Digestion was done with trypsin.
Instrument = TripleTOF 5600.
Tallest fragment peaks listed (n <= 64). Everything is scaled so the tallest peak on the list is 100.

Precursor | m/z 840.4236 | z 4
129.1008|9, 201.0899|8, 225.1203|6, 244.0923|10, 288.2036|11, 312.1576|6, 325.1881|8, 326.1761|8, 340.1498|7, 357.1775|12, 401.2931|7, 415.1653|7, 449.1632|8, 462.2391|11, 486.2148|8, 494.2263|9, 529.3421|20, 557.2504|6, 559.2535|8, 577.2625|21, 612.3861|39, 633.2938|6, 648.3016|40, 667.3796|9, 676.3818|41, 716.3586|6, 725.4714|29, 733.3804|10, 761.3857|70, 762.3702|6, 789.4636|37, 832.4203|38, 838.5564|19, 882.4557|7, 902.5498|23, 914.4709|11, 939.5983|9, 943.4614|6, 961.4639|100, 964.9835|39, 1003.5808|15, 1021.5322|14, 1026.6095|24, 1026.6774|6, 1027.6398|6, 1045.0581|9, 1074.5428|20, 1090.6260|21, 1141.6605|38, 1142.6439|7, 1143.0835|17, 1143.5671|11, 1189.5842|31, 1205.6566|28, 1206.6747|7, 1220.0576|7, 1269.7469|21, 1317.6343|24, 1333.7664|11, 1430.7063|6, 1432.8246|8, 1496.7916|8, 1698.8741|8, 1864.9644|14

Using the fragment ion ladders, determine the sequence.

Precursor: m/z 840.4236; charge: 4+; neutral mass: 3357.665 Da.

With water plus a proton (19.018) as the starting point, the y ladder from the C-terminus reads:
y2 288.2036: +269.1858 = a gap that fits L/I + R (order open)
y3 401.2931: +113.0895 = L/I
y4 529.3421: +128.0490 = Q
y5 676.3818: +147.0397 = M(+15.99)
y6 789.4636: +113.0818 = L/I
y7 902.5498: +113.0862 = L/I
y8 1003.5808: +101.0310 = T
y9 1090.6260: +87.0452 = S
y10 1205.6566: +115.0306 = D
y11 1333.7664: +128.1098 = K
y? 1698.8741: +365.1077 = unidentified residues
Remainder from the last y ion to MH+: 1659.80 = unidentified residues

b ladder, starting at 1.007 for a proton, read from the N-terminus:
b? 462.2391: +461.2318 = unidentified residues
b? 577.2625: +115.0234 = D
b? 648.3016: +71.0391 = A
b? 761.3857: +113.0841 = L/I
b? 832.4203: +71.0346 = A
b? 961.4639: +129.0436 = E
b? 1074.5428: +113.0789 = L/I
b? 1189.5842: +115.0414 = D
b? 1317.6343: +128.0501 = Q
b? 1430.7063: +113.0720 = L/I

From b 1430.7063, y 1698.8741 and the neutral mass: 230.10 = a gap that fits E + T, or M + V (order open)

Reading, N- to C-terminus: [gap 461.2318]DALAELDQL[gap 230.10][gap 365.1077]KDSTLLM[+15.9949]QL[gap 269.1858] (unresolved stretches are given as masses). Any L could be I.

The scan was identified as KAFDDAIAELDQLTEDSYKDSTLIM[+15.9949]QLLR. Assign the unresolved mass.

- KAFD: calculated 461.227, observed 461.2318
- TE: calculated 230.090, observed 230.10
- DSY: calculated 365.122, observed 365.1077
- LR: calculated 269.185, observed 269.1858
Its calculated mass is 3357.665 Da, and the precursor gives 3357.665.

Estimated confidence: confident, 99%
Interpreted peaks:
244.0923,internal DQ
288.2036,y2
357.1775,internal LDQ
401.2931,y3
462.2391,b4
494.2263,internal DSYK
529.3421,y4
559.2535,b5-H2O
577.2625,b5
612.3861,y5-CH4SO
648.3016,b6
667.3796,y11++
676.3818,y5
725.4714,y6-CH4SO
761.3857,b7
762.3702,y19+++
789.4636,y6
832.4203,b8
838.5564,y7-CH4SO
902.5498,y7
914.4709,y15++
939.5983,y8-CH4SO
943.4614,b9-H2O
961.4639,b9
964.9835,y16++
1003.5808,y8
1021.5322,y17++
1074.5428,b10
1090.6260,y9
1141.6605,y10-CH4SO
1143.0835,y19++
1189.5842,b11
1205.6566,y10
1220.0576,b22-H2O++
1269.7469,y11-CH4SO
1317.6343,b12
1333.7664,y11
1430.7063,b13
1432.8246,y12-CH4SO
1496.7916,y12
1698.8741,y14
1864.9644,y16-CH4SO